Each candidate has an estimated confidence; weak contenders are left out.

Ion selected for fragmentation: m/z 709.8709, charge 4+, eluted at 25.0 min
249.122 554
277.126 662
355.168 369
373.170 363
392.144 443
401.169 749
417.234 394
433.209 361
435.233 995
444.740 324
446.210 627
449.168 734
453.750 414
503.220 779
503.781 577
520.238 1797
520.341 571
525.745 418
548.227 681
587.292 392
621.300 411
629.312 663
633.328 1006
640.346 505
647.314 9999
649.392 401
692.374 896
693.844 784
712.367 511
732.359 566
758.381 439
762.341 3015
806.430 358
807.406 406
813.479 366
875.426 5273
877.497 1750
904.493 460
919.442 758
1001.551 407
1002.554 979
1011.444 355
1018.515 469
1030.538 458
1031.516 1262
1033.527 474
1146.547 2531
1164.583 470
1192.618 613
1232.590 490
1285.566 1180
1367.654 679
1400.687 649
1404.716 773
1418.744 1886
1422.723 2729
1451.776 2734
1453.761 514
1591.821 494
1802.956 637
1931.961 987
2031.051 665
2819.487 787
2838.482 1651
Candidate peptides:
1. FRKPYNVESYTPQTQGKYEFILK	90%
Calculated mass: 2835.4596 Da
Mass error: -1.8 ppm
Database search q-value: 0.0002
Source protein: Complement component C8 beta chain (C8B, P07358)
Residues: 210-232
Measured neutral mass: 2835.454 Da
Order taken from the database: F1-Y5, S9-T11, P12-Y18, I21-K23
Marked peaks: 520.341: y4 | 649.392: y5 | 1451.776: y12 | 1802.956: y15 | 1931.961: y16 | 2031.051: y17 | 692.374: b5 | 806.430: b6 | 1232.590: b20^2 | 444.740: b7-17^2 | 1367.654: b11-18

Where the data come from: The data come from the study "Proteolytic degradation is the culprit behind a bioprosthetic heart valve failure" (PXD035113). Sampled organism(s): Homo sapiens. The proteins were cleaved with trypsin. Instrument used: maXis.